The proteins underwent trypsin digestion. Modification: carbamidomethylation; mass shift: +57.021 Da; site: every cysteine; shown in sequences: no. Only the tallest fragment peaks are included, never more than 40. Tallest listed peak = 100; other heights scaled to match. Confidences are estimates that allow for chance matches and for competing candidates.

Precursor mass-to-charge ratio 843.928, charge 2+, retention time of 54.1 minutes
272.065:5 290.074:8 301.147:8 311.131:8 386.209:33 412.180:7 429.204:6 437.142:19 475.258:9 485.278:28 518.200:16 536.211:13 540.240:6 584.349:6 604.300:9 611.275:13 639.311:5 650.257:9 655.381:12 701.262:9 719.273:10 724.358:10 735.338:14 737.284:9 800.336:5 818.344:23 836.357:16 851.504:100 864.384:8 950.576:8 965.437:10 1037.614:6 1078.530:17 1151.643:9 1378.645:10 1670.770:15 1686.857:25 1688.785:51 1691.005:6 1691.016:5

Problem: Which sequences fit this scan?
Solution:
1. ECFVNSVPVAVVPNR [high, 99%]

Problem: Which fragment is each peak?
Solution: 386.209: y3, 485.278: y4, 584.349: y5, 655.381: y6, 851.504: y8, 950.576: y9, 1037.614: y10, 1151.643: y11, 290.074: b2, 437.142: b3, 536.211: b4, 650.257: b5, 737.284: b6, 836.357: b7, 272.065: b2-H2O, 518.200: b4-H2O, 719.273: b6-H2O, 818.344: b7-H2O, 1686.857: parent, 301.147: internal-VNS

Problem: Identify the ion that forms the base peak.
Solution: The m/z 851.504 peak is y8, meaning the last 8 residues (PVAVVPNR), charge 1+.

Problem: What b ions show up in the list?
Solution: b2, b3, b4, b5, b6 and b7.